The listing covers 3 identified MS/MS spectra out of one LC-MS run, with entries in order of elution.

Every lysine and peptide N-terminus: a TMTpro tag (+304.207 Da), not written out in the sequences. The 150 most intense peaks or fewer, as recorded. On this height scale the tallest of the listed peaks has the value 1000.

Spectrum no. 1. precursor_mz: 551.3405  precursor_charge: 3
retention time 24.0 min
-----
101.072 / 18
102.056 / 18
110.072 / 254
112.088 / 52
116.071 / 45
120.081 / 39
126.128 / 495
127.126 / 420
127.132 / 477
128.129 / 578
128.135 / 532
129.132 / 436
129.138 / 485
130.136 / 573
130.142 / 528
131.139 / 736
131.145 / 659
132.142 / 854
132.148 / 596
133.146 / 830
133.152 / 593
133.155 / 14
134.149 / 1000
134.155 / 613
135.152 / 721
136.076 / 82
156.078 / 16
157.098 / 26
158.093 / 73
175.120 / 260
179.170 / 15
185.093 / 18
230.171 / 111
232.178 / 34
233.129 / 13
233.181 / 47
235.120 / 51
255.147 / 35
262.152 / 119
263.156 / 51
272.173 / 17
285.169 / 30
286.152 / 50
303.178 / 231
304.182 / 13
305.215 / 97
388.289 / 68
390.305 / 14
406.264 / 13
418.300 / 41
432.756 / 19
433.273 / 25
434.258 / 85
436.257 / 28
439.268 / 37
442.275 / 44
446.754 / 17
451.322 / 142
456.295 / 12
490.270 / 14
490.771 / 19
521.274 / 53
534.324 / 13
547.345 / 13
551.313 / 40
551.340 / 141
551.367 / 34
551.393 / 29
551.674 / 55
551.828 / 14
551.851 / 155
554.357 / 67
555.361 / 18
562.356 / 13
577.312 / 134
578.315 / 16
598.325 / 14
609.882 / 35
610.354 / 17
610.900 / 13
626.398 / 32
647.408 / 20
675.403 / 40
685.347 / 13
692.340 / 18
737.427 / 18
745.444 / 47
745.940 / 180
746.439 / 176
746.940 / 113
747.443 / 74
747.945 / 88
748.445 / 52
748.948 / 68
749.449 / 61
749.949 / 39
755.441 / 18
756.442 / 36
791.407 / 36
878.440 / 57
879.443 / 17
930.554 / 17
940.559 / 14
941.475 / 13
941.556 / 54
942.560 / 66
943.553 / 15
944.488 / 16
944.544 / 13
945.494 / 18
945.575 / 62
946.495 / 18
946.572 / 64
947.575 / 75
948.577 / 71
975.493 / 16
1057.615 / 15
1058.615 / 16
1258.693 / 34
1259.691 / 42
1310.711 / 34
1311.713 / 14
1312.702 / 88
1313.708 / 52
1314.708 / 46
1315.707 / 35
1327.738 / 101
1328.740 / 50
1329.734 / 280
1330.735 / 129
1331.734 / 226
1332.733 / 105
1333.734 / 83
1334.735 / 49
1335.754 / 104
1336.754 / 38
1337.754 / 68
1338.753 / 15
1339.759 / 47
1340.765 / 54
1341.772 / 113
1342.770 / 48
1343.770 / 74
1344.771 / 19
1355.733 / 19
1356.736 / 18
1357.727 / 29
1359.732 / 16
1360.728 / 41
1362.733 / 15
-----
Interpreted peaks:
ion	m/z
y1 +R	175.120
y2 +Q	303.178
y7²⁺	609.882
b1 +E	434.258
b2 +L	547.345
b3 +Q	675.403
b4²⁺ +K	554.357
b5²⁺ +L	610.900
y1-NH3	158.093
y2-H2O	285.169
y2-NH3	286.152
a1	406.264
a3	647.408
precursor³⁺	551.340
immonium Q	101.072
immonium E	102.056
immonium R-NH3	112.088
whole tag	305.215
reporter	126.128
reporter	127.126
reporter	127.132
reporter	128.129
reporter	128.135
reporter	129.132
reporter	129.138
reporter	130.136
reporter	130.142
reporter	131.139
reporter	131.145
reporter	132.142
reporter	132.148
reporter	133.146
reporter	133.152
reporter	133.155
reporter	134.149
reporter	134.155
reporter	135.152
y2 isotope	304.182
precursor³⁺ isotope	551.674
Assignment: ELQKLEQR
ID confidence: 99%
Could also be: none
Calculated mass: 1650.9914 Da
Bond coverage: 7 of 7
Observed mass: 1651.000 Da

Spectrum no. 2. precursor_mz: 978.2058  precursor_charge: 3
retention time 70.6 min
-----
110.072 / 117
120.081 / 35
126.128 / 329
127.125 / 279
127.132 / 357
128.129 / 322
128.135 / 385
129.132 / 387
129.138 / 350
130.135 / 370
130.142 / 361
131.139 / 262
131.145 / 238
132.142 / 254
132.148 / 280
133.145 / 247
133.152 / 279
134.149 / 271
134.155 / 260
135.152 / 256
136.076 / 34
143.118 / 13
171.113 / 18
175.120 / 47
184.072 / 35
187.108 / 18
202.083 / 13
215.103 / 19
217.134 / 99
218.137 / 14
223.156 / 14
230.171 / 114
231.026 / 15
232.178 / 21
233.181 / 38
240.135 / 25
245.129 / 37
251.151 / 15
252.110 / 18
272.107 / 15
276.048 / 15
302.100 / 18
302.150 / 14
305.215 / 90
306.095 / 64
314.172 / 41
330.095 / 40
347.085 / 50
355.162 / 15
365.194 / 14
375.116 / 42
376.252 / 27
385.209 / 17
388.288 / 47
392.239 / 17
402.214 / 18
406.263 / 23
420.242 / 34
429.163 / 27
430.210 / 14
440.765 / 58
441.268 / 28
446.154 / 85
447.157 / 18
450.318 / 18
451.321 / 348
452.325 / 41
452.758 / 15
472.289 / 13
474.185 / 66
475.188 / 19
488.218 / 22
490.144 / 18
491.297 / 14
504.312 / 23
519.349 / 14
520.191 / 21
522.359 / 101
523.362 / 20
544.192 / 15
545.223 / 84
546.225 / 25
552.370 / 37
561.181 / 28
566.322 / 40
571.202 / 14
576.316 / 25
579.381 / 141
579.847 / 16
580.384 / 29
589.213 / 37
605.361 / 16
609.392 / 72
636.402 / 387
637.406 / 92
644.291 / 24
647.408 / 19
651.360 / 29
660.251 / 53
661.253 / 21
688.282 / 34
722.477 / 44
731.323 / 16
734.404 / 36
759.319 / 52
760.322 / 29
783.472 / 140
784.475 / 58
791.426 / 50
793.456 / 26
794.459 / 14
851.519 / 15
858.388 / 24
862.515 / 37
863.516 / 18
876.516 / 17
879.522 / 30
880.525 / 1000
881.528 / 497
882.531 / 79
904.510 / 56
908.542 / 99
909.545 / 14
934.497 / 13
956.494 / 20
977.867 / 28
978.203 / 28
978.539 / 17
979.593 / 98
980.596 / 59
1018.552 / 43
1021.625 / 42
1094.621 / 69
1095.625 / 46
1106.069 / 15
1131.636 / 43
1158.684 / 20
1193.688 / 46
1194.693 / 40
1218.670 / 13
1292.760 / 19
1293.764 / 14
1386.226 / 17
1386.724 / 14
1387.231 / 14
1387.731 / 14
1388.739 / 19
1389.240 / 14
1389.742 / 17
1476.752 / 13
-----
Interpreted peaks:
ion	m/z
y1 +K	451.321
y2 +T	552.370
y3 +G	609.392
y4 +I	722.477
y5 +E	851.519
y6 +G	908.542
y7 +L	1021.625
y8 +H	1158.684
y8²⁺	579.847
y12²⁺	793.456
b1 +A	376.252
b2 +Q	504.312
b3 +T	605.361
b4 +E	734.404
b5 +G	791.426
b6 +I	904.510
b7 +N	1018.552
b8 +I	1131.636
b9 +S	1218.670
b11 +EE	1476.752
b15²⁺	956.494
b18²⁺ +LGE	1106.069
a6	876.516
precursor³⁺	978.203
int EAL	314.172
int LNH	365.194
immonium H	110.072
whole tag	305.215
reporter	126.128
reporter	127.125
reporter	127.132
reporter	128.129
reporter	128.135
reporter	129.132
reporter	129.138
reporter	130.135
reporter	130.142
reporter	131.139
reporter	131.145
reporter	132.142
reporter	132.148
reporter	133.145
reporter	133.152
reporter	134.149
reporter	134.155
reporter	135.152
y1 isotope	452.325
y6 isotope	909.545
precursor³⁺ isotope	978.539
Assignment: AQTEGINISEEALNHLGEIGTK
ID confidence: 99%
Could also be: none
Calculated mass: 2931.5799 Da
Bond coverage: 19 of 21
Observed mass: 2931.596 Da

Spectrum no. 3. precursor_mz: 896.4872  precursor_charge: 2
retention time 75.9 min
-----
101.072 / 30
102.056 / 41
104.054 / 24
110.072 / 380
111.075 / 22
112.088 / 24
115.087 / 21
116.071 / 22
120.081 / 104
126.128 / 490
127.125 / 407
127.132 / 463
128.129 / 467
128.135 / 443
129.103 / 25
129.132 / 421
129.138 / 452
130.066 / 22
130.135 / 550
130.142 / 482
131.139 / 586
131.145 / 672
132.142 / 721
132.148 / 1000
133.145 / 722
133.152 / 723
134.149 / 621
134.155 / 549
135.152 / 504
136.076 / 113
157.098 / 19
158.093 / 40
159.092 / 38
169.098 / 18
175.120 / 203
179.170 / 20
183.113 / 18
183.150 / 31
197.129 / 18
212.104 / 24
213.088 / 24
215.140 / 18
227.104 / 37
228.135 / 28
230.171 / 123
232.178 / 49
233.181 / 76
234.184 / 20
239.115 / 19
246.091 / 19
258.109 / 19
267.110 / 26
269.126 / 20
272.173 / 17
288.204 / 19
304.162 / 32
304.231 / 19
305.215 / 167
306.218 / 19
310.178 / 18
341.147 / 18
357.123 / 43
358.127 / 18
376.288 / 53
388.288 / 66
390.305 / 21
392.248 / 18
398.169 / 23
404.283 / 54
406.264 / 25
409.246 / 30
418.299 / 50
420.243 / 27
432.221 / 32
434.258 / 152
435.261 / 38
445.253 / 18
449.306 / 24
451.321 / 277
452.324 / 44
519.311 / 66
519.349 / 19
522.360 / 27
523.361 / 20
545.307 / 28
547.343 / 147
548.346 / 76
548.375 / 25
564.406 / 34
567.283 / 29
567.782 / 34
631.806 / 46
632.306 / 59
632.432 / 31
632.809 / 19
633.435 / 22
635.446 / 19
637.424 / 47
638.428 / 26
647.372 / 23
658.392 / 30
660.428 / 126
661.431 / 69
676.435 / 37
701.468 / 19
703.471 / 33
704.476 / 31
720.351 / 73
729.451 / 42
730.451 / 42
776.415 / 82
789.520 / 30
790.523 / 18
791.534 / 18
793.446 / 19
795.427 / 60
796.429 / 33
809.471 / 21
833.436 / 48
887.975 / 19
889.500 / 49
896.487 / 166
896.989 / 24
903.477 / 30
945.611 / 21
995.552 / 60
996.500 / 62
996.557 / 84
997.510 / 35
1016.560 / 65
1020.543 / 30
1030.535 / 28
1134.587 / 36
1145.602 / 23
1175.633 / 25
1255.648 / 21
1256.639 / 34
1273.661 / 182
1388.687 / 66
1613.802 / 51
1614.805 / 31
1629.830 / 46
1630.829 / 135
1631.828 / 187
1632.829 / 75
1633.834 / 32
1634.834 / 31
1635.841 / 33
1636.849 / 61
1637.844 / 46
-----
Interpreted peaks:
ion	m/z
y1 +R	175.120
y2 +E	304.162
y3 +Q	432.221
y4 +I	545.307
y5 +I	658.392
y7 +MN	903.477
y8 +I	1016.560
y9 +E	1145.602
y10 +Q	1273.661
y11 +D	1388.687
b1 +V	404.283
b2 +D	519.311
b3 +Q	647.372
b4 +E	776.415
b5 +I	889.500
b6 +M	1020.543
b7 +N	1134.587
y1-NH3	158.093
y10-H2O	1255.648
y10-NH3	1256.639
a1	376.288
precursor-NH3²⁺	887.975
precursor²⁺	896.487
immonium Q	101.072
immonium E	102.056
immonium M	104.054
immonium R-NH3	112.088
whole tag	305.215
reporter	126.128
reporter	127.125
reporter	127.132
reporter	128.129
reporter	128.135
reporter	129.132
reporter	129.138
reporter	130.135
reporter	130.142
reporter	131.139
reporter	131.145
reporter	132.142
reporter	132.148
reporter	133.145
reporter	133.152
reporter	134.149
reporter	134.155
reporter	135.152
whole tag isotope	306.218
precursor²⁺ isotope	896.989
Assignment: VDQEIMNIIQER
ID confidence: 99%
Could also be: none
Calculated mass: 1790.9521 Da
Bond coverage: 11 of 11
Observed mass: 1790.960 Da

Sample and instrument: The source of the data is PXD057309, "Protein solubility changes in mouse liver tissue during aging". In terms of species, the sample is from Mus musculus. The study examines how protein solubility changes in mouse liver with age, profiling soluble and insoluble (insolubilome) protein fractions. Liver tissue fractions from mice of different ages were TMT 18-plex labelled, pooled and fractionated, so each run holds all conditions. Peptides were produced with trypsin as the protease. The spectra come from Orbitrap Exploris 480, and fragmentation was by HCD.